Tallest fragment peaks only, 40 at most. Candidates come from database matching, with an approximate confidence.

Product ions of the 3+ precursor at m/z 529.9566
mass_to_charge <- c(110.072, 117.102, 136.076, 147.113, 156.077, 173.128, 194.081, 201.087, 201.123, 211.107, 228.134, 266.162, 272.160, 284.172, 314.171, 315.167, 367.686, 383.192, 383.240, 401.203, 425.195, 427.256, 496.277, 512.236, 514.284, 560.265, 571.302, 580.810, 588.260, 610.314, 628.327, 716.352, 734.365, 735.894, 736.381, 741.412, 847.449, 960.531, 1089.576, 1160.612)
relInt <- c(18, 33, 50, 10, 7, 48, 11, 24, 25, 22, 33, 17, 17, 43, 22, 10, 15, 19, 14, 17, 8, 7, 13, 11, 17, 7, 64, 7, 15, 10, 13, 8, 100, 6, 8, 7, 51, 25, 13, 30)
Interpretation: VQSIAELLYGMVHK
ID confidence: 0.99
Modified residues: none
Chemical formula: C72H118N18O20S
Bond coverage: 12 of 13
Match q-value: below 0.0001
From protein: ATP synthase subunit a (atpB, A1B619)
Position in protein: 65-78
Precursor neutral mass: 1586.848 Da
Residues whose order the peaks leave open: V1-Q2
Fragment annotation: 110.072 imm H | 136.076 imm Y | 147.113 y1 | 173.128 int SI-CO | 201.087 int AE | 201.123 int SI | 211.107 b2-NH3 | 228.134 b2 | 266.162 y2-H2O | 272.160 int SIA | 284.172 y2 | 314.171 int IAE | 315.167 b3 | 367.686 y6++ | 383.240 y3 | 401.203 int SIAE | 425.195 int GMVH | 427.256 int IAEL | 514.284 y4 | 571.302 y5 | 580.810 y10++ | 610.314 b6-H2O | 628.327 b6 | 734.365 y6 | 735.894 y13-H2O++ | 736.381 y13-NH3++ | 741.412 b7 | 847.449 y7 | 960.531 y8 | 1089.576 y9 | 1160.612 y10

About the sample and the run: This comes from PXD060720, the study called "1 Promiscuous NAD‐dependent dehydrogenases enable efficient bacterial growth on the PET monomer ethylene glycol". Organism(s): Paracoccus denitrificans SD1. enzyme=trypsin. Tandem mass spectra were obtained on Orbitrap Exploris 480 by means of HCD fragmentation.